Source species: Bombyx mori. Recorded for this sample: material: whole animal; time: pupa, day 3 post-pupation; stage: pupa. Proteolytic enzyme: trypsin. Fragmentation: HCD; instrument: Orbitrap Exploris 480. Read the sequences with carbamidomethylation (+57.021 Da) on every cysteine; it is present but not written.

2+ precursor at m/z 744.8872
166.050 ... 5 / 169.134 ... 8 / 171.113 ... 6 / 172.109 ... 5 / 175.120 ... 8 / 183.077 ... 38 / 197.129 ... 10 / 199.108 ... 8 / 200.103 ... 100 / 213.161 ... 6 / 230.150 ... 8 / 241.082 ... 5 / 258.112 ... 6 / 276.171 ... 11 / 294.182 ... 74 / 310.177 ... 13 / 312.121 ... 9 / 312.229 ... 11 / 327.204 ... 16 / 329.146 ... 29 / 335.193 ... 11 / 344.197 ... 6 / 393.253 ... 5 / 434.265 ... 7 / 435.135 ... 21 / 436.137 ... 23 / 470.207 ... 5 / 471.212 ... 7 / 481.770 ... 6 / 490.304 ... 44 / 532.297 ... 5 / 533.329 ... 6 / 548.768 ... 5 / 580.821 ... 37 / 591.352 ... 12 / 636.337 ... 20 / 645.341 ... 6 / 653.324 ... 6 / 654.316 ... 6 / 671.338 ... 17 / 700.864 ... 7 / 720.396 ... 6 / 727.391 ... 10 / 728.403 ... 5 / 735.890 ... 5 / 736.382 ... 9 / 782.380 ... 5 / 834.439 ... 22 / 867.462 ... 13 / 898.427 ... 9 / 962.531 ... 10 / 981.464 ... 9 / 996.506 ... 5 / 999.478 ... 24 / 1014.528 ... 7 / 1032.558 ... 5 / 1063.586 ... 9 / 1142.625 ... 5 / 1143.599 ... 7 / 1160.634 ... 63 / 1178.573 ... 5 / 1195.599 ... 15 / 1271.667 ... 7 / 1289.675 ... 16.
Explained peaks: 294.182 -> y2, 393.253 -> y3, 490.304 -> y4, 591.352 -> y5, 720.396 -> y6, 834.439 -> y7, 962.531 -> y8, 481.770 -> y8^2, 1063.586 -> y9, 532.297 -> y9^2, 1160.634 -> y10, 580.821 -> y10^2, 1289.675 -> y11, 645.341 -> y11^2, 200.103 -> b2, 329.146 -> b3, 898.427 -> b8, 999.478 -> b9, 548.768 -> b10^2, 1195.599 -> b11, 276.171 -> y2-18, 1142.625 -> y10-18, 1143.599 -> y10-17, 1271.667 -> y11-18, 636.337 -> y11-18^2, 700.864 -> y12-17^2, 183.077 -> b2-17, 312.121 -> b3-17, 981.464 -> b9-18, 1178.573 -> b11-17, 172.109 -> a2, 735.890 -> prec-18^2, 736.382 -> prec-17^2, 169.134 -> PV-28 internal, 171.113 -> PT-28 internal, 197.129 -> PV internal, 199.108 -> PT internal, 230.150 -> TK internal, 327.204 -> PTK internal, 344.197 -> PVF internal, 671.338 -> PTKNET internal
Proposed peptides:
1. AQEPTKNETPVFK 0.99
PTMs: none; Molecular formula: C66H105N17O22; Precursor mass error: -1.5 ppm; Explained intensity: 78%; Bond coverage: 10 of 12; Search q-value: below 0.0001; Organism: Bombyx mori; Observed mass: 1487.760 Da; Residues whose order the peaks leave open: A1-Q2, F12-K13